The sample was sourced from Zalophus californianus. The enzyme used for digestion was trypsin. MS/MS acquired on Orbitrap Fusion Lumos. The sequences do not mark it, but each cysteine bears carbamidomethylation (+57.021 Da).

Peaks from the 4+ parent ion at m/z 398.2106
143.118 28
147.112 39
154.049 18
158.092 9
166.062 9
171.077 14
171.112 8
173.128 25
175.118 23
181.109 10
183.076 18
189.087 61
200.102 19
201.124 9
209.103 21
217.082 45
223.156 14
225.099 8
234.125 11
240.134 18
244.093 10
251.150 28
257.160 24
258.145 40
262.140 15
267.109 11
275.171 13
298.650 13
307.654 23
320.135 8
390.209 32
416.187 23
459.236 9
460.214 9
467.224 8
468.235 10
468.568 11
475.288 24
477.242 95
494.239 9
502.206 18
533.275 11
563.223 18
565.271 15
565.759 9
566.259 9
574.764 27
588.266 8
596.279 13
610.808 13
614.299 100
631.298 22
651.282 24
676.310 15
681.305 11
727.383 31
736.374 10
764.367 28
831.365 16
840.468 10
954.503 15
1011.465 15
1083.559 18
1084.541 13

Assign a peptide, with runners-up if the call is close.
VAQAHENIIHSSGAR [99%]

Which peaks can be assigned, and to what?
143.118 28 a2
147.112 39 ?
154.049 18 ?
158.092 9 y1-NH3
166.062 9 ?
171.077 14 ?
171.112 8 b2
173.128 25 ?
175.118 23 y1
181.109 10 ?
183.076 18 ?
189.087 61 ?
200.102 19 ?
201.124 9 ?
209.103 21 ?
217.082 45 ?
223.156 14 ?
225.099 8 ?
234.125 11 ?
240.134 18 ?
244.093 10 ?
251.150 28 ?
257.160 24 ?
258.145 40 ?
262.140 15 ?
267.109 11 ?
275.171 13 ?
298.650 13 y6-H2O^2
307.654 23 y6^2
320.135 8 ?
390.209 32 y4
416.187 23 ?
459.236 9 y5-H2O
460.214 9 y5-NH3
467.224 8 ?
468.235 10 ?
468.568 11 ?
475.288 24 ?
477.242 95 y5
494.239 9 ?
502.206 18 ?
533.275 11 y10-H2O^2
563.223 18 ?
565.271 15 ?
565.759 9 ?
566.259 9 ?
574.764 27 ?
588.266 8 ?
596.279 13 ?
610.808 13 y11^2
614.299 100 y6
631.298 22 ?
651.282 24 ?
676.310 15 ?
681.305 11 ?
727.383 31 y7
736.374 10 ?
764.367 28 ?
831.365 16 ?
840.468 10 y8
954.503 15 y9
1011.465 15 ?
1083.559 18 y10
1084.541 13 ?

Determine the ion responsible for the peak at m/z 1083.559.
It is y10 at m/z 1083.559: the last 10 residues (ENIIHSSGAR), charge 1+.